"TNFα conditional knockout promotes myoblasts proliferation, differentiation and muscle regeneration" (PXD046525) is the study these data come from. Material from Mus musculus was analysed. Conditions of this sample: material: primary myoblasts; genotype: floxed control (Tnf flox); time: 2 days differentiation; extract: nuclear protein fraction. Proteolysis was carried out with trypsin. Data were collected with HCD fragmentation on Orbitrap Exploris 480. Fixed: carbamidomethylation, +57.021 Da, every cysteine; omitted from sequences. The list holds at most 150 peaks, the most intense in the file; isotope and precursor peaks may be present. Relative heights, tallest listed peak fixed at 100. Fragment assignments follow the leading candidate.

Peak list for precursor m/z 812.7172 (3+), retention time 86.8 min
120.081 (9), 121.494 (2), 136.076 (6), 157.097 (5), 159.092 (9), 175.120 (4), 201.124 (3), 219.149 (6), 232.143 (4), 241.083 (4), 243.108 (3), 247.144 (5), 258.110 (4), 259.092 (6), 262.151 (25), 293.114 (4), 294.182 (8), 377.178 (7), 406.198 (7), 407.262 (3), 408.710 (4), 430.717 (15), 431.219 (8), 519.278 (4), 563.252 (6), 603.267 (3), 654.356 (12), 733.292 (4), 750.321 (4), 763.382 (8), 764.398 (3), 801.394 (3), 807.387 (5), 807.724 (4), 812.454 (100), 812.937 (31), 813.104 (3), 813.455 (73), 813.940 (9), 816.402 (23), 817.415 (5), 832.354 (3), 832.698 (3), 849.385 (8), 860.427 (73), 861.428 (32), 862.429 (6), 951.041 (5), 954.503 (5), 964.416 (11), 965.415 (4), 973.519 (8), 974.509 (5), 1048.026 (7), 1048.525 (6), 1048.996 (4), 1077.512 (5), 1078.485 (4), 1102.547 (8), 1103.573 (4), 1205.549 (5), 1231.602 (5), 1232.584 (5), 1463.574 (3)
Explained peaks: 120.08 imm(F), 159.09 imm(W), 175.12 y1, 201.12 SL internal, 219.15 a2, 241.08 EE-18 internal, 247.14 b2, 258.11 QE internal, 259.09 EE internal, 262.15 y2, 377.18 y3, 430.72 y7^2, 431.22 y7^2 isotope, 563.25 y4, 733.29 b6-17, 750.32 b6, 763.38 y6, 832.35 b7-17, 849.39 b7, 860.43 y7, 861.43 y7 isotope, 862.43 y7 2nd isotope, 964.42 b8, 965.42 b8 isotope, 973.52 y8, 1077.51 b9, 1102.55 y9, 1205.55 b10, 1231.60 y10
Sequence: VFEEMNVDLQEELPSLWN[+0.9840]SR (99%)
Modifications: deamidation on N18
Chemical formula: C107H162N26O37S
Precursor mass error: -0.7 ppm
Matched intensity: 44%
Cleavages seen: 14 of 19
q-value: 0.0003
Source protein: Myc box-dependent-interacting protein 1 (Bin1, O08539)
Position in protein: 215-234
Protein's organism: Mus musculus
Neutral mass: 2435.130 Da